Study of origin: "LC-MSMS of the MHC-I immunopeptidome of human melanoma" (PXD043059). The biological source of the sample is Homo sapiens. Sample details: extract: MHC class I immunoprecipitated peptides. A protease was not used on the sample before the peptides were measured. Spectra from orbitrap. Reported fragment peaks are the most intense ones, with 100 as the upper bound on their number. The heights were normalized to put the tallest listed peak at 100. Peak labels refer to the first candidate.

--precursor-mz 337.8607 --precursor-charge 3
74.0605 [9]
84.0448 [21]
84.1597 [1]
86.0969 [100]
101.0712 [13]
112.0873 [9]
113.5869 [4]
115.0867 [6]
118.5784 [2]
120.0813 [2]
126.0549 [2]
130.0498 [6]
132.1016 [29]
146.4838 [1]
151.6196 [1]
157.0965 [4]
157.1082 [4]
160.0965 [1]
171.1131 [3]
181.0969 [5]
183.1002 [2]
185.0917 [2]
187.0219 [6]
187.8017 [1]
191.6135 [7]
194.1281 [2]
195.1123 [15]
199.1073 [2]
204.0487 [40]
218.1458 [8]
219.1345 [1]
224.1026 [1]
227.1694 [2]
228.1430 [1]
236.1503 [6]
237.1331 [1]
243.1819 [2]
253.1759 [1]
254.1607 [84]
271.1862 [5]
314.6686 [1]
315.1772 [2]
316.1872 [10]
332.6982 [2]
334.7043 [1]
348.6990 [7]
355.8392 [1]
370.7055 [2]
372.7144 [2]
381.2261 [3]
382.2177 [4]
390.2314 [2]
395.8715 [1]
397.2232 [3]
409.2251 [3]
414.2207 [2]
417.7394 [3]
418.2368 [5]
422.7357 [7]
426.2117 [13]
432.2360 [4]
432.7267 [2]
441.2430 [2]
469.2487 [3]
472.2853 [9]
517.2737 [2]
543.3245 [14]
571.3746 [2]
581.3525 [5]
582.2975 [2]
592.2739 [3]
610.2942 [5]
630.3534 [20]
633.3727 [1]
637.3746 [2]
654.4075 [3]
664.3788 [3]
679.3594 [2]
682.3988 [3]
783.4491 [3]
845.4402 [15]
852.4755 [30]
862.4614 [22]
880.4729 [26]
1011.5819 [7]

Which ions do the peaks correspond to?
132.1016 y1+, 219.1345 y2+, 316.1872 y3+, 472.2853 y4+, 543.3245 y5+, 630.3534 y6+, 254.1607 b2+, 382.2177 b3+, 191.6135 b3++, 469.2487 b4+, 348.6990 b6++, 397.2232 b7++, 880.4729 b8+, 370.7055 y7-H2O++, 236.1503 b2-H2O+, 237.1331 b2-NH3+, 118.5784 b2-H2O++, 183.1002 b3-NH3++, 679.3594 b6-NH3+, 862.4614 b8-H2O+, 432.2360 b8-NH3++, 852.4755 a8+, 157.0965 int. PS-CO, 185.0917 int. PS, 228.1430 int. AR, 315.1772 int. SAR, 84.0448 Q-NH3 immonium, 86.0969 L/I immonium, 101.0712 Q immonium, 112.0873 R-NH3 immonium

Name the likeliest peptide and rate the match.
RPQSARPSI - 99%

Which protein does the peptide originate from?
Erbin (ERBIN, Q96RT1), residues 1141 to 1149.

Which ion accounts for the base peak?
For m/z 86.0969, the assignment is L/I immonium: the immonium ion of leucine or isoleucine.

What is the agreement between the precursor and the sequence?
Calculation gives m/z 337.8613, hence an error of -1.8 ppm.